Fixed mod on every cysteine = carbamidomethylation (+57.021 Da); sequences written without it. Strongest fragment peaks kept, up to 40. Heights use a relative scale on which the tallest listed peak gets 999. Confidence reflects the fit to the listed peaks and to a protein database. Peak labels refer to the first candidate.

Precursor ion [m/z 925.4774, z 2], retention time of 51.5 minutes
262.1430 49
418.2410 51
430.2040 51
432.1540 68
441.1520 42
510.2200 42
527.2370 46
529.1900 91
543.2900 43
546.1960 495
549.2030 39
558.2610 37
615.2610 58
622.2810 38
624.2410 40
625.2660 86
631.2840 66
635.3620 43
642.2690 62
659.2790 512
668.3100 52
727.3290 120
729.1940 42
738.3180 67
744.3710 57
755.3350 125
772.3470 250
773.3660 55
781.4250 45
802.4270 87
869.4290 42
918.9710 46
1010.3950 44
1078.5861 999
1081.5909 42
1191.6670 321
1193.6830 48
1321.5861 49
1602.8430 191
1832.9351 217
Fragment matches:
262.1430,y2
744.3710,a7
772.3470,b7
1078.5861,y9
First choice: YGIATHEILFKSNNDK
Chance of being right: 0.60
Other candidates: none close

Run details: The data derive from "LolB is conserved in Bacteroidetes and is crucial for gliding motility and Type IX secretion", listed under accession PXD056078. Sampled organism(s): Flavobacterium johnsoniae. Digestion enzyme: trypsin. The experiment used timsTOF Pro as its mass spectrometer.